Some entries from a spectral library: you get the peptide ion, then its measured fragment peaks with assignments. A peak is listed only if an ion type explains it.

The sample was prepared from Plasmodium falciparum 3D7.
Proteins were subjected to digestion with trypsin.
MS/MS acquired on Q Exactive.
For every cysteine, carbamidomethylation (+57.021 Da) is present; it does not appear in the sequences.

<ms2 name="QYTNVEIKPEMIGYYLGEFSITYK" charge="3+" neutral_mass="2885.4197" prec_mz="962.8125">
<masses>944.471 1057.556 264.134 411.224 589.261 358.143 1440.704 227.103 1220.619 758.408 717.319 310.176 1910.922 830.404 611.340 216.098 292.129 588.278 274.118 444.210 471.226 486.238 524.308 887.450 489.209 235.108 343.161 375.167 199.108 1383.681</masses>
<heights>100 55 51 51 46 41 40 39 35 29 27 25 24 24 23 21 21 17 17 16 15 15 15 14 13 13 12 12 12 12</heights>
<ion>"y8" "y9" "a2" "y3" "b5-NH3" "PEM internal" "y12" "PE internal" "y10" "y6" "b6-H2O" "y2" "y16" "b7-H2O" "y5" "TN internal" "b2" "b5-H2O" "b2-H2O" "TNVE internal" "PEMI internal" "KPEM internal" "y4" "y7" "b4-H2O" "FS internal" "NVE internal" "b3-H2O" "PE-CO internal" "y11"</ion>
</ms2>
Match confidence: 0.99

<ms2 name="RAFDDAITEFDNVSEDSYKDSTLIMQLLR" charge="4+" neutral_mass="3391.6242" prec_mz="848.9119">
<masses>676.304 789.388 605.268 660.386 1019.478 773.469 872.426 1189.661 1898.953 890.438 761.396 1317.754 1074.641 529.346 886.553 490.241 1682.873 2374.156 1395.614 401.287 991.487 377.146 1281.576 2112.057 288.203 2227.092 987.598 1567.858 1001.468</masses>
<heights>100 66 64 57 40 39 37 37 30 28 26 24 22 20 19 17 15 12 12 12 12 12 11 10 9 9 9 9 8</heights>
<ion>"b6" "b7" "b5" "y5" "b9" "y6" "b8-H2O" "y10" "y16" "b8" "a7" "y11" "y9" "y4" "y7" "b4" "y14" "y20" "b12" "y3" "a9" "FDN internal" "b11" "y18" "y2" "y19" "y8" "y13" "b9-H2O"</ion>
</ms2>
Match confidence: 0.99

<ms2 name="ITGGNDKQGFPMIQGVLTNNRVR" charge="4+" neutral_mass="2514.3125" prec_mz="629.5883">
<masses>1497.838 1701.933 1829.990 1269.745 1156.661 187.145 1028.602 1400.786 215.140 1139.637 175.120 229.103 2402.246 201.107 1812.967 855.483 1011.575 1480.814 872.509 1958.085 344.122 2301.197 1644.907</masses>
<heights>100 56 35 34 30 29 23 22 20 19 18 18 17 15 13 13 13 12 11 10 10 9 9</heights>
<ion>"y13" "y15" "y16" "y11" "y10" "a2" "y9" "y12" "b2" "y10-NH3" "y1" "PM internal" "y22" "PM-CO internal" "y16-NH3" "y7-NH3" "y9-NH3" "y13-NH3" "y7" "y17" "GGND internal" "y21" "y14"</ion>
</ms2>
Match confidence: 0.99